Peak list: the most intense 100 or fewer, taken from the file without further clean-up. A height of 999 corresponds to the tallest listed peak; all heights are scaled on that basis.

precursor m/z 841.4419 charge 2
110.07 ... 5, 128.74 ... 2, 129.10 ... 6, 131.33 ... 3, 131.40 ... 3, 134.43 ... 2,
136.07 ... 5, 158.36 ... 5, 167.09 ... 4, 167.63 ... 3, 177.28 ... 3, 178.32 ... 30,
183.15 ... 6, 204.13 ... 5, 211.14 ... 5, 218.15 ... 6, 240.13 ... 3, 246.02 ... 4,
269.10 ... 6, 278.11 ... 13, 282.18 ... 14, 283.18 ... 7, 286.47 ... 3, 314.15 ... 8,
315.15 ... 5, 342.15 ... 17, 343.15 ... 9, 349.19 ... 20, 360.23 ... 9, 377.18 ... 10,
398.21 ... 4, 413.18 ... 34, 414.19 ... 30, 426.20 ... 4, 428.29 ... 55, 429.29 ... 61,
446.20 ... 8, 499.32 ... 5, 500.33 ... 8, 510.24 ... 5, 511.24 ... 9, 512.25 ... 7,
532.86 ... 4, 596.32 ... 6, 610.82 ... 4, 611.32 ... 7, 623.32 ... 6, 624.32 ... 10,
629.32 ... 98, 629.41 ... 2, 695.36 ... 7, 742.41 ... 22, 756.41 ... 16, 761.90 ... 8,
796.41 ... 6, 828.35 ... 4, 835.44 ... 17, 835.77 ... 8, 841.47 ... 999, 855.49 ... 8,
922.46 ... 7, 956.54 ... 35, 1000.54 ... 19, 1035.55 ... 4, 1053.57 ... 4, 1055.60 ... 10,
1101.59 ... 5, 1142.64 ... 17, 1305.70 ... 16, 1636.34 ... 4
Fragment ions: y2 at 204.13; y4 at 360.23; y7 at 629.32; y8 at 742.41; y9 at 855.49; y10 at 956.54; y11 at 1055.60; y12 at 1142.64; y13 at 1305.70; b3 at 278.11; b4 at 377.18; b10 at 1053.57; y1-H2O at 129.10; y7-H2O at 611.32; b9-H2O at 922.46; b10-H2O at 1035.55; a4 at 349.19; int. PGDGV at 426.20; imm Y at 136.07
Candidates, best first:
- YGGVYSVTLIPGDGVGK (99%)
Modified residues: none
Formula: C77H120N18O24
Theoretical neutral mass: 1680.8723 Da
Mass error: -1.8 ppm
Bonds covered: 10 of 16
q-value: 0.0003
Measured neutral mass: 1680.869 Da
Residues whose order the peaks leave open: Y1-G3, P11-D13, G14-V15, G16-K17

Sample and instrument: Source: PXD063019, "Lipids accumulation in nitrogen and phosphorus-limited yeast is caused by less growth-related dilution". The study's record names Yarrowia lipolytica and Rhodotorula toruloides. Recorded for this sample: strain: IFO0880; material: cells; method: label-free data-dependent acquisition, Orbitrap Fusion Lumos. The enzyme used for digestion was trypsin. The technique used to fragment the peptides was HCD.